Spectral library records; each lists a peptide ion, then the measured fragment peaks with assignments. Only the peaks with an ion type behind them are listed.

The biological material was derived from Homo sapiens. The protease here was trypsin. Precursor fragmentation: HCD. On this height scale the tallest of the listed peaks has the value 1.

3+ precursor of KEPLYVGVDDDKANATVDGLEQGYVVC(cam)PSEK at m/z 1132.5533
102.056|0.05 (Imm-E)
129.103|1.00 (y1-H2O)
130.087|0.04 (y1-NH3)
136.076|0.24 (Imm-Y)
147.113|0.13 (y1)
167.082|0.05 (int. PS-H2O)
183.150|0.49 (int. PL-CO)
185.092|0.03 (int. PS)
186.087|0.08 (int. AN)
211.144|0.60 (int. PL)
235.144|0.10 (int. YV-CO)
240.134|0.35 (b2-H2O)
249.160|0.04 (int. LY-CO)
258.145|0.35 (b2)
263.140|0.03 (int. YV)
276.156|0.04 (y2)
277.156|0.03 (int. LY)
296.124|0.11 (int. PSE-H2O)
314.135|0.10 (int. PSE)
320.161|0.05 (int. YVG)
345.121|0.03 (int. C(cam)PS)
345.178|0.04 (y3-H2O)
363.186|0.17 (y3)
373.172|0.04 (int. TVDG)
374.208|0.60 (int. PLY)
442.230|0.10 (y4-H2O)
460.240|0.84 (y4)
468.281|0.10 (b4)
473.278|0.16 (int. PLYV)
474.168|0.04 (int. C(cam)PSE)
530.298|0.03 (int. PLYVG)
602.258|0.14 (y5-H2O)
603.245|0.14 (y5-NH3)
620.273|0.54 (y5)
629.368|0.04 (int. PLYVGV)
631.346|0.11 (b5)
719.337|0.27 (y6)
730.410|0.13 (b6)
800.387|0.04 (y7-H2O)
818.403|0.15 (y7)
981.473|0.04 (y8)
1038.494|0.16 (y9)
1149.514|0.09 (y10-NH3)
1166.550|0.04 (y10)
1277.563|0.08 (y11-H2O)
1295.576|0.04 (y11)
1296.588|0.09 (y24-NH3²⁺)
1465.691|0.08 (y13)
Confidence: 99%

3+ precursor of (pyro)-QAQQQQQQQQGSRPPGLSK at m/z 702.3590
101.072|0.52 (Imm-Q)
129.103|0.20 (y1-H2O)
130.087|0.09 (y1-NH3)
147.113|0.13 (y1)
155.082|0.15 (a2)
183.077|0.21 (b2)
200.104|0.19 (int. AQ)
234.145|0.19 (y2)
257.125|0.52 (int. QQ)
283.141|0.14 (a3)
311.135|1.00 (b3)
328.162|0.28 (int. AQQ)
385.183|0.19 (int. QQQ)
422.168|0.14 (b4-NH3)
439.194|0.38 (b4)
449.760|0.16 (y9²⁺)
456.222|0.10 (int. AQQQ)
513.243|0.08 (int. QQQQ)
513.788|0.13 (y10²⁺)
550.227|0.11 (b5-NH3)
567.253|0.26 (b5)
568.814|0.08 (y11-H2O²⁺)
577.820|0.13 (y11²⁺)
598.357|0.49 (y6)
633.334|0.26 (y12-NH3²⁺)
641.849|0.25 (y12²⁺)
678.286|0.09 (b6-NH3)
695.311|0.12 (b6)
697.367|0.19 (y13-NH3²⁺)
705.878|0.22 (y13²⁺)
760.902|0.14 (y14-H2O²⁺)
761.395|0.32 (y14-NH3²⁺)
769.907|0.37 (y14²⁺)
824.931|0.08 (y15-H2O²⁺)
825.428|0.25 (y15-NH3²⁺)
833.935|0.21 (y15²⁺)
889.455|0.18 (y16-NH3²⁺)
897.966|0.10 (y16²⁺)
898.513|0.16 (y9)
1026.571|0.12 (y10)
1154.630|0.11 (y11)
Confidence: 99%